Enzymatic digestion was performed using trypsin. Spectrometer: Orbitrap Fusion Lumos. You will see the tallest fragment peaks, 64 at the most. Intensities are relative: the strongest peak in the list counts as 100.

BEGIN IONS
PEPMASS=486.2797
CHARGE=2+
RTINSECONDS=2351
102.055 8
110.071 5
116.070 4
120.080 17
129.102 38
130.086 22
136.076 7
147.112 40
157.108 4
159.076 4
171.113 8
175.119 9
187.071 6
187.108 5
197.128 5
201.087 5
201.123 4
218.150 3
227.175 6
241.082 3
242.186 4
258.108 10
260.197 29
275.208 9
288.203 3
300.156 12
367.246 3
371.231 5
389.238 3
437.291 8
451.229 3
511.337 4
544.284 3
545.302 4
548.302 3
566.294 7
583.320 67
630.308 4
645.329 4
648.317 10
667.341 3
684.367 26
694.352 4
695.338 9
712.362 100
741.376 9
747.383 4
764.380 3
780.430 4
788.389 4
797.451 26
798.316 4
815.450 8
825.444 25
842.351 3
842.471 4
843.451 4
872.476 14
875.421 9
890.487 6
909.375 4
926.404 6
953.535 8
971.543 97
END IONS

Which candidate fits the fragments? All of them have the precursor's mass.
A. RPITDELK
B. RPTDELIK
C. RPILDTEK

A
Totals of matched b and y ions: 8 for A, 5 for B and 4 for C.

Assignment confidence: near certain
Interpreted peaks: [(102.055, "immonium E"), (129.102, "y1-H2O"), (130.086, "y1-NH3"), (147.112, "y1"), (242.186, "y2-H2O"), (260.197, "y2"), (367.246, "b3"), (371.231, "y3-H2O"), (389.238, "y3"), (566.294, "b5-NH3"), (583.320, "b5"), (684.367, "a6"), (694.352, "b6-H2O"), (695.338, "b6-NH3"), (712.362, "b6"), (797.451, "a7"), (815.450, "y7"), (825.444, "b7")]